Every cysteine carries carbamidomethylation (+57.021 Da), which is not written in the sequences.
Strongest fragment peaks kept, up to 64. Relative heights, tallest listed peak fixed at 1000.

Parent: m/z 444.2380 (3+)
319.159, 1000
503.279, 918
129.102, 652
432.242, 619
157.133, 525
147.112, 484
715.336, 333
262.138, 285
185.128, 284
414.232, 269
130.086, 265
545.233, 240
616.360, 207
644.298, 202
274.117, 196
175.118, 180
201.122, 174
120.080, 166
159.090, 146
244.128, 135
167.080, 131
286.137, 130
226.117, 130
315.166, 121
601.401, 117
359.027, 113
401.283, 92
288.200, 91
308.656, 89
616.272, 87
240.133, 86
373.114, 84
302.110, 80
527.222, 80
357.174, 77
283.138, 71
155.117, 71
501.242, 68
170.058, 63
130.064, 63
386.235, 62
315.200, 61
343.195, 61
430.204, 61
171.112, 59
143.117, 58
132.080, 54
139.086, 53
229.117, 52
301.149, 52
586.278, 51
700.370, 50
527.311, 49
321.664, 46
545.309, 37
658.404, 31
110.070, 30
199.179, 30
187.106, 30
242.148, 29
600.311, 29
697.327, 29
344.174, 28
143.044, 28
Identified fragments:
m/z 147.112: y1+ +K
m/z 262.138: y2+ +D
m/z 319.159: y3+ +G
m/z 432.242: y4+ +L
m/z 503.279: y5+ +A
m/z 616.360: y6+ +I
m/z 302.110: b2+ +DW
m/z 430.204: b3+ +K
m/z 545.233: b4+ +D
m/z 644.298: b5+ +V
m/z 715.336: b6+ +A
m/z 129.102: y1-H2O+
m/z 130.086: y1-NH3+
m/z 244.128: y2-H2O+
m/z 301.149: y3-H2O+
m/z 414.232: y4-H2O+
m/z 527.222: b4-H2O+
m/z 697.327: b6-H2O+
m/z 274.117: a2+
m/z 143.117: int. VA-CO
m/z 157.133: int. AI-CO
m/z 171.112: int. VA
m/z 185.128: int. AI
m/z 242.148: int. ALG
m/z 286.137: int. DVA
m/z 343.195: int. KDV
m/z 357.174: int. ALGD
m/z 159.090: imm. W
Top candidate: DWKDVAIALGDK
ID confidence: secure, 99%
Modifications: none
Elemental formula: C60H95N15O19
Theoretical neutral mass: 1329.6929 Da
Mass error: -0.5 ppm
Matched intensity: 73%
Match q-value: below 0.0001
Species: Phaeodactylum tricornutum
Observed mass: 1329.692 Da
Order not fixed by the main ion series: D1-W2

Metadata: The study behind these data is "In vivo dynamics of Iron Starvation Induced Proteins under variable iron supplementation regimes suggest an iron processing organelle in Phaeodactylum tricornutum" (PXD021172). The sample was obtained from Phaeodactylum tricornutum. Digestion was done with trypsin. Acquired on Q Exactive Plus.